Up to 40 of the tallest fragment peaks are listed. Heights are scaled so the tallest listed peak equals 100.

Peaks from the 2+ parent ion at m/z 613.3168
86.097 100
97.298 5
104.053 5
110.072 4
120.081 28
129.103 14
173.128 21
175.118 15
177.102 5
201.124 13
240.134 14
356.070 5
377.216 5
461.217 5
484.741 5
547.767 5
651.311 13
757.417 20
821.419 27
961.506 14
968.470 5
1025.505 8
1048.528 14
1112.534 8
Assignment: ISGFGLM[Oxidation]EISR [very strong]
Formula: C53H88N14O17S; Calculated monoisotopic mass: 1224.6173 Da; Error: +1.5 ppm; Matched intensity: 84%; Backbone bonds with an ion: 6 of 10; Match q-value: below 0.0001; Source protein: Ribonuclease E (rne, A0A0H3CAR6); Location: 436-446; Species: Caulobacter vibrioides; Precursor neutral mass: 1224.619 Da; Order not shown by the fragments: G5-L6, M7-S10
Interpreted peaks: 86.097: L/I immonium, 104.053: M immonium, 120.081: F immonium, 173.128: a2, 175.118: y1, 201.124: b2, 240.134: b3-18, 484.741: y8^2+, 547.767: y10-18^2+, 651.311: y5, 757.417: y7-64, 821.419: y7, 961.506: y9-64, 968.470: y8, 1025.505: y9, 1112.534: y10

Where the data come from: Sample: Caulobacter vibrioides. Recorded for this sample: strain: NA1000 derivative; material: cells; extract: anti-FLAG co-immunoprecipitation after formaldehyde crosslinking. Enzyme used for proteolysis: trypsin. Mass spectrometer Q Exactive Plus, fragmentation HCD.